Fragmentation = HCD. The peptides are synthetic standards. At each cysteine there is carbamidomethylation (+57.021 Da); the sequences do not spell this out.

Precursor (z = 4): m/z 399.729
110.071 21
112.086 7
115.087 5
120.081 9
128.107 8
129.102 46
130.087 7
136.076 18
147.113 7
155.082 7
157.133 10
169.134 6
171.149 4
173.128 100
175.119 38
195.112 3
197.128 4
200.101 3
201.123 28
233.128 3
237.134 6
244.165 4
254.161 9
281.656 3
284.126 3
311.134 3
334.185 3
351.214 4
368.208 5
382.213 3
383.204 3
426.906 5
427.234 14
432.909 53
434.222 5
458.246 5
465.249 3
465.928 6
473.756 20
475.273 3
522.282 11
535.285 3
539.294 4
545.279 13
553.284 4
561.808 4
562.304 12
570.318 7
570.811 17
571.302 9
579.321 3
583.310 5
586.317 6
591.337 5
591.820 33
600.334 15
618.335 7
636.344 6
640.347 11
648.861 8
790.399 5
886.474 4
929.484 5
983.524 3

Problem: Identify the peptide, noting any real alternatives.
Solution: TVVPPRPSTVSGSRR
Confidence: 99%

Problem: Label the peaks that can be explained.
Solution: 175.119 -> y1 +R, 475.273 -> y4 +GSR, 562.304 -> y5 +S, 281.656 -> y5^2, 473.756 -> y9^2, 368.208 -> y10^3 +R, 600.334 -> y11^2 +P, 648.861 -> y12^2 +P, 432.909 -> y12^3, 465.928 -> y13^3 +V, 201.123 -> b2 +TV, 458.246 -> y4-NH3, 545.279 -> y5-NH3, 929.484 -> y9-NH3, 591.820 -> y11-NH3^2, 640.347 -> y12-NH3^2, 173.128 -> a2, 169.134 -> internal VP-CO, 195.112 -> internal PP, 197.128 -> internal VP, 254.161 -> internal PR, 351.214 -> internal PPR, 539.294 -> internal PRPST, 636.344 -> internal PPRPST, 112.086 -> immonium R-NH3